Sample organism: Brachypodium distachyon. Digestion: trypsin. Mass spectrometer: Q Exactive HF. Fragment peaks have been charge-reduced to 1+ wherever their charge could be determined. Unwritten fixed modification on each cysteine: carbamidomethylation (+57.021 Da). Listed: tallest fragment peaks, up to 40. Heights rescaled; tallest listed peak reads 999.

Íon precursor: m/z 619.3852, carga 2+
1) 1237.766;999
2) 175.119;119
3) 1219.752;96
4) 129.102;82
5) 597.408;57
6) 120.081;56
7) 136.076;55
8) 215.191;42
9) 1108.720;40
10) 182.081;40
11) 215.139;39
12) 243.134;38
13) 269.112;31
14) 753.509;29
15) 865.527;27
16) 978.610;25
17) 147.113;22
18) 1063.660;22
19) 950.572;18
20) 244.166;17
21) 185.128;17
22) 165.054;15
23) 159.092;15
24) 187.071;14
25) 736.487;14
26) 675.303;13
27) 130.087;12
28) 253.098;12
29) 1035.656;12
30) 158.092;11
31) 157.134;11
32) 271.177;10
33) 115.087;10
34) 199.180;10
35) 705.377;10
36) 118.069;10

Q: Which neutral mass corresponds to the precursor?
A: The value is 1236.756 Da, the product of (m/z − 1.00728) and 2.

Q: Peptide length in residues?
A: The peptide has 10 residues.

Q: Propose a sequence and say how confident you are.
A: ELLERPVLLR
Chance of being right: 99%

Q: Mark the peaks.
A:
1237.766 prec
175.119 y1
597.408 y5
1108.720 y9
215.139 a2
243.134 b2
753.509 y6
865.527 y7-NH3
978.610 y8-NH3
1063.660 b9
950.572 b8
736.487 y6-NH3
1035.656 a9
158.092 y1-NH3
271.177 y2-NH3